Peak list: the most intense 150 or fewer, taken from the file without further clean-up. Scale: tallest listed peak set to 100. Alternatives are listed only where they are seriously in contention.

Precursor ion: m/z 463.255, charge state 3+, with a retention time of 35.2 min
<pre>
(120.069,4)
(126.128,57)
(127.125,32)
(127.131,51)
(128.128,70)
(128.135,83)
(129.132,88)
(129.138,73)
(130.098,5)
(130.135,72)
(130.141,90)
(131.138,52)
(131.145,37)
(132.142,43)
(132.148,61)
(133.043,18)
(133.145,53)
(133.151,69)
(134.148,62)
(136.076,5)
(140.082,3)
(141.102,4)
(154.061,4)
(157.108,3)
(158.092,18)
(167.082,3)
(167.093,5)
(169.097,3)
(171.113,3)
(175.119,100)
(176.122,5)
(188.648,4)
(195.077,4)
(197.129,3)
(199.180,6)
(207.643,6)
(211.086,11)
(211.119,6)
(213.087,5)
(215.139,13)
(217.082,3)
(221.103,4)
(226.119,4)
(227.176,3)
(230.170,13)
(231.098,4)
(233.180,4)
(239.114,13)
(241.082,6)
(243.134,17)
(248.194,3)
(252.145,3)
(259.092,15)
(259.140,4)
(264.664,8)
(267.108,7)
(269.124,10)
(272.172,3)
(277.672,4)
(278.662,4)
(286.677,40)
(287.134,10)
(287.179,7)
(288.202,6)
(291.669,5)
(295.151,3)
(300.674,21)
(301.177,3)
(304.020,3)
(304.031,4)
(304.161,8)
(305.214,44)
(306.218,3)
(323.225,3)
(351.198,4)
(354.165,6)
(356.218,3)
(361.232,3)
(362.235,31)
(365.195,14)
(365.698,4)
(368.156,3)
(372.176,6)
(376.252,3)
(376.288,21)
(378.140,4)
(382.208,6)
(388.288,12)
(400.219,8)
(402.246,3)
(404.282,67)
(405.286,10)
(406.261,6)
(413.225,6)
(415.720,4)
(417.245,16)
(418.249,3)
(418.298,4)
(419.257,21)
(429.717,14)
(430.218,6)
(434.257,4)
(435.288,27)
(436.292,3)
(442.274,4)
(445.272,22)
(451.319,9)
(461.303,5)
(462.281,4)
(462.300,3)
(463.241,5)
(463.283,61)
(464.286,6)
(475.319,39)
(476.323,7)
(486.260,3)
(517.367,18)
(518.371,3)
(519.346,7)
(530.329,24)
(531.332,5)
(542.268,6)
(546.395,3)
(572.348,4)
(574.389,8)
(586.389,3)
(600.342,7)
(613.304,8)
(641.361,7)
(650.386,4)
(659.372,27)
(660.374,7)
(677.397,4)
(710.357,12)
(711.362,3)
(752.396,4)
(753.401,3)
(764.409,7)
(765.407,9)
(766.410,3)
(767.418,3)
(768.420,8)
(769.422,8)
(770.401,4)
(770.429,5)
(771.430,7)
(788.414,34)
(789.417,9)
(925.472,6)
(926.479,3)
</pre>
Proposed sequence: [TMTpro]-GTHEELLER (confidence 99%)
Cleavages seen: 8 of 8 | Order taken from the database: none
Ion assignments: 175.12: y1+; 130.14: reporter; 129.13: reporter; 128.14: reporter; 129.14: reporter; 130.14: reporter; 128.13: reporter; 133.15: reporter; 134.15: reporter; 132.15: reporter; 126.13: reporter; 133.15: reporter; 131.14: reporter; 127.13: reporter; 305.21: tag ion; 132.14: reporter; 131.15: reporter; 788.41: y6+; 127.13: reporter; 362.24: b1+; 659.37: y5+; 435.29: a2+; 530.33: y4+; 445.27: b2-H2O+; 300.67: b3++; 158.09: y1-NH3+; 417.25: y3+; 429.72: b5++; 365.20: b4++; 287.13: y2-NH3+; 789.42: y6+ M+1; 400.22: y3-NH3+; 304.16: y2+; 660.37: y5+ M+1; 641.36: y5-H2O+; 600.34: b3+; 372.18: internal-EEL; 925.47: y7+; 430.22: b5++ M+1; 354.17: internal-EEL-H2O; 531.33: y4+ M+1; 291.67: b3-H2O++; 176.12: y1+ M+1; 770.40: y6-H2O+; 572.35: a3+; 365.70: b4++ M+1; 301.18: b3++ M+1; 926.48: y7+ M+1; 306.22: tag ion M+1; 157.11: y1-H2O+; 368.16: internal-THE; 356.22: internal-ELL; 418.25: y3+ M+1; 486.26: b6++; 436.29: a2+ M+1

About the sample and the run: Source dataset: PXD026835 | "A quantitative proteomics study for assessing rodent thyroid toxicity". The sample was taken from Rattus norvegicus. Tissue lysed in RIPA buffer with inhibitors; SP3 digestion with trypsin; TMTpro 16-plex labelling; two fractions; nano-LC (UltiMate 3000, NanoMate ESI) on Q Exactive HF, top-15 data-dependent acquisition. Protein cleavage by trypsin. Acquired on Q Exactive HF with HCD.